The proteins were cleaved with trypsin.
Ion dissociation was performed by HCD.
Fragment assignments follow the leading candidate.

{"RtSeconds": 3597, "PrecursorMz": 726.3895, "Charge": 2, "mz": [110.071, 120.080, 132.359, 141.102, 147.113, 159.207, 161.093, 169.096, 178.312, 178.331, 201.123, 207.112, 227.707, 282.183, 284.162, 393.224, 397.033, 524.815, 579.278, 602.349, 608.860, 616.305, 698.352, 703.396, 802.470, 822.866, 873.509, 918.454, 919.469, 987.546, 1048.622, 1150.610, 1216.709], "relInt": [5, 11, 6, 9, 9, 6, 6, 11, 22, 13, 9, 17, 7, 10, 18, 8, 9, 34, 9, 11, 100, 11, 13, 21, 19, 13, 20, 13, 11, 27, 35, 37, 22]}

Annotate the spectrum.
y1 147.113, y5 602.349, y6 703.396, y7 802.470, y8 873.509, y9 987.546, y10 1150.610, b5 579.278, y7-17^2+ 393.224, b3-18 284.162, a2 161.093

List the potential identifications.
TSIYNAVTLDQVK
Reliability: firm, 99%

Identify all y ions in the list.
y1, y5, y6, y7, y8, y9 and y10.

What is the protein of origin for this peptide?
phosphoserine transaminase (FGENESH: predicted gene_7.280, A0A0K3CE89, Rhodotorula toruloides), residues 394 to 406 (not unique: other genes encoding it, 1).